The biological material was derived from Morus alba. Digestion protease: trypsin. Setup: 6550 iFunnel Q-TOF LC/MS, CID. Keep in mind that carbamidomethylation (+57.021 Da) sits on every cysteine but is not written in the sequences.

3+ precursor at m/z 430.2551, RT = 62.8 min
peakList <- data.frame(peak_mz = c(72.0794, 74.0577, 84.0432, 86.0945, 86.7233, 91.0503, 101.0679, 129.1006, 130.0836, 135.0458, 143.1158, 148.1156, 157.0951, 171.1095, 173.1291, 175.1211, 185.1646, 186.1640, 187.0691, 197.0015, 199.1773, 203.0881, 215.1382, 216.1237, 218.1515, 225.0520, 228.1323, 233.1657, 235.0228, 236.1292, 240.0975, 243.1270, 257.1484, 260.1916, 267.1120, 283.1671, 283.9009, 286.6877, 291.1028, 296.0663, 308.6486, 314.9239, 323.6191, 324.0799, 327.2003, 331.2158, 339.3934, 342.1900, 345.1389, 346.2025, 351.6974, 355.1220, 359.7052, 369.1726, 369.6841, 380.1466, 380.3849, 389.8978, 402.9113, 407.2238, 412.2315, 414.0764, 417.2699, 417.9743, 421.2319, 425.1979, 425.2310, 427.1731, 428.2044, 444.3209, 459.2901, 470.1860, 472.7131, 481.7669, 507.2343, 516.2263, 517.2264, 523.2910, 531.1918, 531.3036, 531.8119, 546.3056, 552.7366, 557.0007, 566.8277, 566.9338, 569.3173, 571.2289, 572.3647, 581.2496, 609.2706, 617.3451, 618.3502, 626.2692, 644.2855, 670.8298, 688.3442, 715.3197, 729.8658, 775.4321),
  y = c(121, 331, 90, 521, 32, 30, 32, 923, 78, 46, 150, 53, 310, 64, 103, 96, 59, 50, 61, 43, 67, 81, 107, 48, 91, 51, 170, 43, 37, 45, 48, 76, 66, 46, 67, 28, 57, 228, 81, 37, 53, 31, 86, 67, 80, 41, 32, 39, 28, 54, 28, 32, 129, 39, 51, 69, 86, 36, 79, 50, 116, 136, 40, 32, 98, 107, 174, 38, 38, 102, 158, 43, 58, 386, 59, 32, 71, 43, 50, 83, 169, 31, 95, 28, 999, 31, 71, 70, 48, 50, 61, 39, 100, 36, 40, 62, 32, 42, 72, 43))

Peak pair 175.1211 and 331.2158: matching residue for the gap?
Subtraction gives 156.0947, which matches the residue mass of arginine (R) (156.1011).

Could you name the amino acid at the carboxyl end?
Residue: arginine (R).

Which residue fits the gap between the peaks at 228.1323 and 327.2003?
The step is 99.0680; valine (V) has residue mass 99.0684 and matches it.

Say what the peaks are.
y1 +R 175.1211; y2 +R 331.2158; y5 2+ +EEI 351.6974; y6 2+ +F 425.2310; y7 2+ +I 481.7669; y8 2+ +V 531.3036; y9 2+ +A 566.8277; b2 +GV 157.0951; b3 +A 228.1323; b4 +V 327.2003; a2 129.1006; VA-CO internal 143.1158; VA internal 171.1095; immonium V 72.0794; immonium E-H2O 84.0432; immonium L/I 86.0945

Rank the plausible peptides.
GVAVIFEEIRR - 0.90

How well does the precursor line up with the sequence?
m/z calculated: 430.2506. Resulting error: +10.5 ppm.

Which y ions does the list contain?
y1, y2, y5, y6, y7, y8 and y9.

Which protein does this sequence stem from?
ATP-dependent 6-phosphofructokinase (PFK, W9RMC9, Morus notabilis), residues 195 to 205.